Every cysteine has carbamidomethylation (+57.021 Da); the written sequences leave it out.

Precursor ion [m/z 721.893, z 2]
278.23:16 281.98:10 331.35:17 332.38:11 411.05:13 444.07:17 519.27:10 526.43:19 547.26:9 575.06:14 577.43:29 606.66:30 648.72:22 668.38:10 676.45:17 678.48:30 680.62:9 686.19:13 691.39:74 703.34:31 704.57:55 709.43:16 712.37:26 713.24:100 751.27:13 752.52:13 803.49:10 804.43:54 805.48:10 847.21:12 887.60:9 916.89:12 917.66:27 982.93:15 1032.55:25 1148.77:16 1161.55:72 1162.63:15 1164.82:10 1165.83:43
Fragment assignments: 278.23 = y2, 577.43 = y5, 691.39 = y6, 804.43 = y7, 917.66 = y8, 1032.55 = y9, 1161.55 = y10, 648.72 = y11^2+, 281.98 = b2, 411.05 = b3, 526.43 = b4, 752.52 = b6, 519.27 = b9^2+, 1165.83 = b10, 713.24 = prec-18^2+, 805.48 = y7 13C, 1162.63 = y10 13C
Sequence: FK[Label:13C(6)]EDLLNNGQPR[Label:13C(6)]
Estimated probability: 99%
Cleavages seen: 9 of 11 | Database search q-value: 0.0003 | Observed mass: 1441.771 Da

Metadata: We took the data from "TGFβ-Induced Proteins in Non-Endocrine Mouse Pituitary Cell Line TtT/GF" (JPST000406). Sampled organism(s): Mus musculus. Sample details: strain: TtT/GF; material: cultured cells; silac mix: vehicle (light) and TGFβ (heavy); fraction: fraction 10. Enzyme: trypsin. The instrument used was LTQ Orbitrap. MS2 resolution: low (0.5 m/z tolerance).